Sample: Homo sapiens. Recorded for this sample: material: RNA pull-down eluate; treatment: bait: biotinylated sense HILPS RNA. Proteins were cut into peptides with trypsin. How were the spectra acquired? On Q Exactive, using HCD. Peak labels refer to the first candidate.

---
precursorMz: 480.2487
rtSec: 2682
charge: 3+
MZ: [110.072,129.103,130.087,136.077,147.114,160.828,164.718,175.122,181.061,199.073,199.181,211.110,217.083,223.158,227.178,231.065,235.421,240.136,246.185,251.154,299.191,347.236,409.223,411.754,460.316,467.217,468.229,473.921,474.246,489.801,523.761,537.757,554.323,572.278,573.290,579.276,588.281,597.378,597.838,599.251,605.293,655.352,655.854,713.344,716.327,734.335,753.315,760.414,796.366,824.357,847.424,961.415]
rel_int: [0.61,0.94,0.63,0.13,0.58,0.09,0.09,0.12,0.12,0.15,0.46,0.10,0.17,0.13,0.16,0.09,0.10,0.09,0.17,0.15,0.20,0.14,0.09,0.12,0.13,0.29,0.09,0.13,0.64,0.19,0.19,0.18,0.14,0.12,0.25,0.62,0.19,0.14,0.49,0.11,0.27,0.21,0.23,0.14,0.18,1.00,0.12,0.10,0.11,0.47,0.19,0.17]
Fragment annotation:
ion	m/z
y1	147.11
y2	246.19
y3	347.24
y4	460.32
y5	597.38
y5++	299.19
y8++	411.75
y9++	489.80
y10++	554.32
y11++	597.84
y12++	655.35
y1-H2O	129.10
y1-NH3	130.09
b5-H2O	599.25
b7-H2O	753.32
b8-H2O	824.36
b9-H2O	961.42
b10-H2O++	537.76
b11-H2O++	588.28
a2	217.08
prec-H2O+++	474.25
internal-HL-CO	223.16
internal-HL	251.15
imm(H)	110.07
y12++ M+1	655.85
Candidate: EDSQ(+0.98)RPGAHLTVK (prob. 0.99)
Modifications: deamidation on Q4
Precursor mass error: +2.1 ppm
Explained intensity: 57%
Backbone bonds with an ion: 10 of 12
Measured neutral mass: 1437.724 Da
Residues the ladder does not order: P6-A8